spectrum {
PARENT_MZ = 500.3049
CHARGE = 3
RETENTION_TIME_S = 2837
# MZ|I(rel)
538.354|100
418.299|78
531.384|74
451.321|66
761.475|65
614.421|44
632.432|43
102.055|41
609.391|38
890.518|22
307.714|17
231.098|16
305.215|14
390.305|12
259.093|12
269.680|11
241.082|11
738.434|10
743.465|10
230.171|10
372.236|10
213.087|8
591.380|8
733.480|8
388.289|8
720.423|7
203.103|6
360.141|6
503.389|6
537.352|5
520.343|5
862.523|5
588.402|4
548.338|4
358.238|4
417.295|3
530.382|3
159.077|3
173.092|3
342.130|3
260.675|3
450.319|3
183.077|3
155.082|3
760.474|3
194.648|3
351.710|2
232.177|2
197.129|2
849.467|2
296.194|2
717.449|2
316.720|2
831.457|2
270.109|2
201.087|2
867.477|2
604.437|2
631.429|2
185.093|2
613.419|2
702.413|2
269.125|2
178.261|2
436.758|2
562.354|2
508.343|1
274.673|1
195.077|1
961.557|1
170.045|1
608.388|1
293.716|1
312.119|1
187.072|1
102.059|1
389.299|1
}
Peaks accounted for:
- y1+ +K(tmtpro), 451.321
- y2+ +S, 538.354
- y2++, 269.680
- y3+ +A, 609.391
- y4+ +E, 738.434
- y5+ +E, 867.477
- b1+ +(tmtpro)-L, 418.299
- b2+ +I, 531.384
- b3+ +T, 632.432
- b4+ +E, 761.475
- b5+ +E, 890.518
- b6+ +A, 961.557
- y2-H2O+, 520.343
- y2-H2O++, 260.675
- y3-H2O+, 591.380
- y3-H2O++, 296.194
- y4-H2O+, 720.423
- y5-H2O+, 849.467
- b3-H2O+, 614.421
- b4-H2O+, 743.465
- a1+, 390.305
- a2+, 503.389
- a3+, 604.437
- a4+, 733.480
- a5+, 862.523
- int. AS, 159.077
- int. EA-CO, 173.092
- int. EA-H2O, 183.077
- int. EA, 201.087
- int. TE-CO, 203.103
- int. TE-H2O, 213.087
- int. TE, 231.098
- int. EE-H2O, 241.082
- int. EE, 259.093
- int. TEE-H2O, 342.130
- int. TEE, 360.141
- immonium E, 102.055
- whole tag, 305.215
Putative peptide: (tmtpro)-LITEEASK(tmtpro) [99%]
Modifications: a TMTpro tag on the N-terminus and a TMTpro tag on K8
Molecular formula: C54[13C]14H117N11[15N]4O21
Precursor error: +1.9 ppm
Cleavages seen: 7 of 7
Source protein: Isocitrate dehydrogenase [NAD] subunit alpha, mitochondrial (Idh3a, Q9D6R2)
Location: 170-177
Protein's organism: Mus musculus
Observed mass: 1497.893 Da
Order not shown by the fragments: none

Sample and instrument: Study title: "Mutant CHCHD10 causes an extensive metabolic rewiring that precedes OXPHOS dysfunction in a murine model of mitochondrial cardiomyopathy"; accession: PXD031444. The sample material stems from Mus musculus. Sample conditions: material: heart. The peptides result from digestion with trypsin. Mass spectrometer: Orbitrap Fusion Lumos. Fragmentation method: HCD.